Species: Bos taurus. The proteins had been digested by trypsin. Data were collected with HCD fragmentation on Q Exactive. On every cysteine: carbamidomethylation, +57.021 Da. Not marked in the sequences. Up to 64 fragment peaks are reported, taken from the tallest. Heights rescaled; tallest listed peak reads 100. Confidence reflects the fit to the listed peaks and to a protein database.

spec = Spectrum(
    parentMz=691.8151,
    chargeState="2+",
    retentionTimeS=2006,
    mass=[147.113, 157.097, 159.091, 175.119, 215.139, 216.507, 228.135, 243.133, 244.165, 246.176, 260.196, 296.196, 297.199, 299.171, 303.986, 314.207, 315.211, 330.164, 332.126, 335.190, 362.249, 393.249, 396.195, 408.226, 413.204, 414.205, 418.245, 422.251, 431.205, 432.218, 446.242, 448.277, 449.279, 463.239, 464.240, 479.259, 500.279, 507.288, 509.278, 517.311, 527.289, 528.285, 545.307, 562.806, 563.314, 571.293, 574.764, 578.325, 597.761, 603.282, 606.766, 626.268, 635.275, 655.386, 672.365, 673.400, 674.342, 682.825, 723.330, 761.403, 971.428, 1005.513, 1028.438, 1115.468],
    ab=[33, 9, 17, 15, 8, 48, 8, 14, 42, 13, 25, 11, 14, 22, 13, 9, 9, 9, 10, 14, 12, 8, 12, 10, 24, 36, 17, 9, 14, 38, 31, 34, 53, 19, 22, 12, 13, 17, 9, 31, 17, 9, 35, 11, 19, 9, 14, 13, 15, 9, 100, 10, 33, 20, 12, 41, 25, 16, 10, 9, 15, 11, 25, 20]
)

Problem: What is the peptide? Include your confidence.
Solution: LGPSGTM[Oxidation]CLDSTK
Conf.: near certain

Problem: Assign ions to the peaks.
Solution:
147.113 → y1
335.190 → y3
574.764 → y11-CH4SO++
597.761 → y11-H2O++
606.766 → y11++
626.268 → y12-H2O++
635.275 → y12++
723.330 → y6
1028.438 → y9
1115.468 → y10

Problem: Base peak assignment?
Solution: The ion at m/z 606.766 is y11++, corresponding to the last 11 residues (PSGTMCLDSTK), charge 2+.

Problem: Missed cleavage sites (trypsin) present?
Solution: None present.

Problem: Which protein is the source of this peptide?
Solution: Fibrillin 3 (FBN3, F1MZD0), residues 850 to 862.